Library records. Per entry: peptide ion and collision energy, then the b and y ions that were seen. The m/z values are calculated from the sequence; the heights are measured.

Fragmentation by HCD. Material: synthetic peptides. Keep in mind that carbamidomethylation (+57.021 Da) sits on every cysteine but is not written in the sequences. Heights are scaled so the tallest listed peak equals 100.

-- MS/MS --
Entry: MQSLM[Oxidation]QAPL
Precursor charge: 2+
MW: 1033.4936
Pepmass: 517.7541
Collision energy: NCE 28
#ProductMz | int | assignment
132.1019 | 16 | y1
229.1547 | 100 | y2
260.1064 | 4 | b2
300.1918 | 4 | y3
347.1384 | 6 | b3
460.2224 | 4 | b4
607.2578 | 9 | b5
735.3164 | 6 | b6
806.3535 | 8 | b7
903.4604 | 4 | y8

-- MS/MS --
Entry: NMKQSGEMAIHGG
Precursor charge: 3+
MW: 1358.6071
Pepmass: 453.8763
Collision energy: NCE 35
#ProductMz | int | assignment
133.0608 | 2 | y2
227.6241 | 1 | y5^2+
246.0907 | 3 | b2
270.1197 | 100 | y3
293.1443 | 1 | y6^2+
374.1856 | 3 | b3
383.2037 | 17 | y4
454.2408 | 30 | y5
502.2442 | 5 | b4
557.7691 | 1 | y11^2+
585.2814 | 16 | y6
589.2762 | 2 | b5
623.2894 | 1 | y12^2+
646.2977 | 2 | b6
714.3239 | 2 | y7
771.3454 | 1 | y8
775.3403 | 2 | b7
858.3774 | 3 | y9
986.4360 | 2 | y10

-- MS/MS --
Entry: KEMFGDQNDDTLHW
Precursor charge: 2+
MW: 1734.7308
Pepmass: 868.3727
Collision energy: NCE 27
#ProductMz | int | assignment
205.0972 | 5 | y1
258.1448 | 10 | b2
342.1561 | 100 | y2
389.1853 | 19 | b3
455.2401 | 8 | y3
536.2537 | 14 | b4
556.2878 | 14 | y4
572.2387 | 1 | y9^2+
590.7324 | 2 | b10^2+
593.2752 | 4 | b5
641.2562 | 8 | b11^2+
671.3148 | 11 | y5
674.2836 | 4 | y11^2+
697.7983 | 1 | b12^2+
708.3021 | 20 | b6
739.8039 | 5 | y12^2+
766.3278 | 67 | b13^2+
786.3417 | 6 | y6
804.3252 | 3 | y13^2+
836.3607 | 4 | b7
900.3846 | 9 | y7
950.4036 | 2 | b8
1028.4432 | 9 | y8
1065.4305 | 7 | b9
1143.4701 | 7 | y9
1180.4575 | 9 | b10
1200.4916 | 20 | y10
1281.5052 | 6 | b11
1347.5601 | 9 | y11
1394.5892 | 18 | b12
1478.6005 | 2 | y12

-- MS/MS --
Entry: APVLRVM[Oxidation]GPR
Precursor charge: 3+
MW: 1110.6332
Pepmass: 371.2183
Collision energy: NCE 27
#ProductMz | int | assignment
169.0972 | 8 | b2
175.1190 | 1 | y1
268.1656 | 1 | b3
272.1717 | 1 | y2
288.1521 | 1 | y5^2+
329.1932 | 2 | y3
366.2027 | 4 | y6^2+
422.7447 | 69 | y7^2+
469.2680 | 1 | b9^2+
472.2789 | 100 | y8^2+
476.2286 | 1 | y4
520.8053 | 35 | y9^2+
575.2970 | 1 | y5

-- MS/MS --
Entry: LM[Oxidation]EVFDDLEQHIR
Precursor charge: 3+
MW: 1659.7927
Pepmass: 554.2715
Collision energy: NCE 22
#ProductMz | int | assignment
175.1190 | 4 | y1
213.1346 | 2 | y3^2+
261.1267 | 27 | b2
288.2030 | 3 | y2
341.6852 | 2 | y5^2+
390.1693 | 10 | b3
398.2272 | 9 | y6^2+
425.2619 | 5 | y3
455.7407 | 10 | y7^2+
489.2378 | 4 | b4
513.2542 | 4 | y8^2+
553.3205 | 7 | y4
586.7884 | 28 | y9^2+
636.3226 | 27 | y10^2+
682.3631 | 6 | y5
700.8439 | 100 | y11^2+
774.3616 | 22 | y12^2+
866.3600 | 4 | b7

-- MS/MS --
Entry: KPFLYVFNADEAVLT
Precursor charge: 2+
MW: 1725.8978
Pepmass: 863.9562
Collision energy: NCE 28
#ProductMz | int | assignment
120.0655 | 4 | y1
226.1550 | 6 | b2
233.1496 | 59 | y2
332.2180 | 3 | y3
373.2234 | 4 | b3
403.2551 | 2 | y4
448.2574 | 1 | b7^2+
486.3075 | 14 | b4
505.2789 | 2 | b8^2+
532.2977 | 3 | y5
540.7975 | 6 | b9^2+
598.3110 | 32 | b10^2+
649.3708 | 19 | b5
662.8323 | 80 | b11^2+
698.3508 | 100 | b12^2+
747.8850 | 22 | b13^2+
748.4392 | 29 | b6
804.4271 | 6 | b14^2+
895.5076 | 11 | b7
1009.5505 | 11 | b8
1080.5876 | 13 | b9
1195.6146 | 14 | b10
1324.6572 | 14 | b11
1395.6943 | 67 | b12
1494.7627 | 54 | b13

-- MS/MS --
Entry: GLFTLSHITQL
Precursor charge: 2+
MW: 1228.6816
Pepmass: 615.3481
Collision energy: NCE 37
#ProductMz | int | assignment
132.1019 | 68 | y1
171.1128 | 100 | b2
260.1605 | 35 | y2
318.1812 | 48 | b3
361.2082 | 14 | y3
419.2289 | 32 | b4
611.3511 | 28 | y5
619.3450 | 6 | b6
698.3832 | 34 | y6
756.4039 | 50 | b7
811.4672 | 18 | y7
869.4880 | 36 | b8
912.5149 | 42 | y8
970.5356 | 17 | b9
1059.5834 | 19 | y9
1098.5942 | 7 | b10

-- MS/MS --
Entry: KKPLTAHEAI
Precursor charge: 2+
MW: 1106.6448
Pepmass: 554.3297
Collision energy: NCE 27
#ProductMz | int | assignment
132.1019 | 3 | y1
203.1390 | 4 | y2
257.1972 | 32 | b2
426.2347 | 8 | y8^2+
453.2638 | 21 | b8^2+
469.2405 | 5 | y4
488.7823 | 29 | b9^2+
490.2822 | 10 | y9^2+
540.2776 | 3 | y5
641.3253 | 4 | y6
776.4777 | 4 | b7
851.4622 | 100 | y8
979.5571 | 10 | y9

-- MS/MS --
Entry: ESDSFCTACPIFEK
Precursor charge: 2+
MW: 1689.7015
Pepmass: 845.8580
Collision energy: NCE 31
#ProductMz | int | assignment
147.1128 | 14 | y1
276.1554 | 16 | y2
332.1089 | 11 | b3
419.1409 | 13 | b4
423.2238 | 53 | y3
536.3079 | 6 | y4
563.2570 | 2 | y9^2+
566.2093 | 6 | b5
633.3607 | 100 | y5
793.3913 | 43 | y6
864.4284 | 42 | y7
898.3247 | 2 | b8
965.4761 | 67 | y8
1125.5067 | 83 | y9
1272.5752 | 20 | y10
1359.6072 | 8 | y11
1474.6342 | 2 | y12

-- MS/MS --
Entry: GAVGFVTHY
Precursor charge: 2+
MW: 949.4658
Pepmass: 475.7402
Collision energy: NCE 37
#ProductMz | int | assignment
129.0659 | 15 | b2
182.0812 | 13 | y1
228.1343 | 7 | b3
285.1557 | 4 | b4
319.1401 | 100 | y2
333.6659 | 2 | y5^2+
420.1878 | 47 | y3
519.2562 | 16 | y4
666.3246 | 12 | y5
723.3461 | 43 | y6
769.3992 | 2 | b8
822.4145 | 4 | y7

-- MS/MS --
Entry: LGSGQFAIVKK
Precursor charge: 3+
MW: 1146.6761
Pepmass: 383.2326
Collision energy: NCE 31
#ProductMz | int | assignment
147.1128 | 100 | y1
171.1128 | 35 | b2
275.2078 | 85 | y2
315.1663 | 14 | b4
374.2762 | 58 | y3
443.2249 | 25 | b5
445.7766 | 15 | y8^2+
487.3603 | 55 | y4
489.2926 | 33 | y9^2+
517.8033 | 57 | y10^2+
558.3973 | 89 | y5
590.2933 | 14 | b6
705.4658 | 76 | y6
890.5458 | 20 | y8

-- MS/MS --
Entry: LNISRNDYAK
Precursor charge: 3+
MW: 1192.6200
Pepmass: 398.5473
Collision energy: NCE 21
#ProductMz | int | assignment
147.1128 | 10 | y1
218.1499 | 2 | y2
228.1343 | 17 | b2
381.2133 | 7 | y3
383.6957 | 3 | y6^2+
427.2118 | 29 | y7^2+
483.7538 | 79 | y8^2+
488.7460 | 5 | b8^2+
524.2645 | 6 | b9^2+
540.7753 | 100 | y9^2+

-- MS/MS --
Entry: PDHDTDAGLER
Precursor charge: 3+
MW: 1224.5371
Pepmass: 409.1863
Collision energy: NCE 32
#ProductMz | int | assignment
175.1190 | 56 | y1
233.0901 | 12 | b4^2+
283.6139 | 13 | b5^2+
304.1616 | 43 | y2
341.1274 | 63 | b6^2+
350.1459 | 20 | b3
417.2456 | 23 | y3
465.1729 | 16 | b4
474.2671 | 100 | y4
545.3042 | 40 | y5
660.3311 | 27 | y6
681.2474 | 24 | b6

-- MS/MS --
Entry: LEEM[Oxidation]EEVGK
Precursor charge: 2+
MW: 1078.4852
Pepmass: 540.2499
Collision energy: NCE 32
#ProductMz | int | assignment
147.1128 | 66 | y1
204.1343 | 93 | y2
243.1339 | 90 | b2
303.2027 | 31 | y3
372.1765 | 8 | b3
419.1866 | 12 | y7^2+
432.2453 | 13 | y4
561.2878 | 32 | y5
708.3232 | 31 | y6
837.3658 | 100 | y7
966.4084 | 54 | y8